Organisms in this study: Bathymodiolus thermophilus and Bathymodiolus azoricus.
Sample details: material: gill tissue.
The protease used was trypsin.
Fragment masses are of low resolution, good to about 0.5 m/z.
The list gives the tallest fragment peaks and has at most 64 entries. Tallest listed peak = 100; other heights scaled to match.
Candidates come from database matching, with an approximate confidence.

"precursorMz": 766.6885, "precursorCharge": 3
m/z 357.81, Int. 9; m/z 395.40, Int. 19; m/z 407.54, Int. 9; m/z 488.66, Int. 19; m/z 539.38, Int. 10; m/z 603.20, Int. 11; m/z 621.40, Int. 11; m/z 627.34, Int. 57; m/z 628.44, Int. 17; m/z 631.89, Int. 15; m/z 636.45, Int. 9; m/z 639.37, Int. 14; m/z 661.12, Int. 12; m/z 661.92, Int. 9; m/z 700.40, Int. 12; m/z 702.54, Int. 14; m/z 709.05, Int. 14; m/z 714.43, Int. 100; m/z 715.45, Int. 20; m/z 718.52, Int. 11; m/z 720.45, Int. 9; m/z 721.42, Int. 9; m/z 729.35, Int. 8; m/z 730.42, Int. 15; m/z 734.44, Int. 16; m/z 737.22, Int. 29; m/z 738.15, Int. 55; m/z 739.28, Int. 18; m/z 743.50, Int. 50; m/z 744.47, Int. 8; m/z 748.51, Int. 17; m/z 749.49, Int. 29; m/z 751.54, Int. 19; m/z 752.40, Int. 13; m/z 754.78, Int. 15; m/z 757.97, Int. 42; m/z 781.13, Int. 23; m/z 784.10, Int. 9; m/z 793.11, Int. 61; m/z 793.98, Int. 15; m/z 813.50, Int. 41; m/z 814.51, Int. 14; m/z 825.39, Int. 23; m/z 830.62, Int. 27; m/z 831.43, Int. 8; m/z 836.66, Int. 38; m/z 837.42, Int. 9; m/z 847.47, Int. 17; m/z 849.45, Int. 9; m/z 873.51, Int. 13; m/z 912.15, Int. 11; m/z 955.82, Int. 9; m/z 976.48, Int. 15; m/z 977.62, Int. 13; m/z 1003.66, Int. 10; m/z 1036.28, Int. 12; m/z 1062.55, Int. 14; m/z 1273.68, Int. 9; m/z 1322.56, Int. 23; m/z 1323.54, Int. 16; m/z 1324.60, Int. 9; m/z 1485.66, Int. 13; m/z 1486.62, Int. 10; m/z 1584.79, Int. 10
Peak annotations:
- 627.34: y_5+
- 714.43: y_6+
- 357.81: y_6++
- 813.50: y_7+
- 976.48: y_8+
- 709.05: y_12++
- 781.13: y_14++
- 830.62: y_15++
- 912.15: y_16++
- 955.82: y_17++
- 639.37: b_6+
- 825.39: b_8+
- 1322.56: b_13+
- 1485.66: b_14+
- 743.50: b_14++
- 1584.79: b_15+
- 793.11: b_15++
- 836.66: b_16++
- 1062.55: b_20++
- 734.44: b_14-H2O++
- 784.10: b_15-H2O++
- 628.44: y_5+ isotope
- 715.45: y_6+ isotope
- 814.51: y_7+ isotope
- 1323.54: b_13+ isotope
- 1486.62: b_14+ isotope
Putative IDs: {"SADDSYVSGPDDIYVSPNQIR": "99%"}
Mods: none
Monoisotopic mass: 2297.0448 Da
Error: -0.5 ppm
Explained intensity: 53%
Bonds covered: 11 of 20
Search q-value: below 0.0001
Observed mass: 2297.044 Da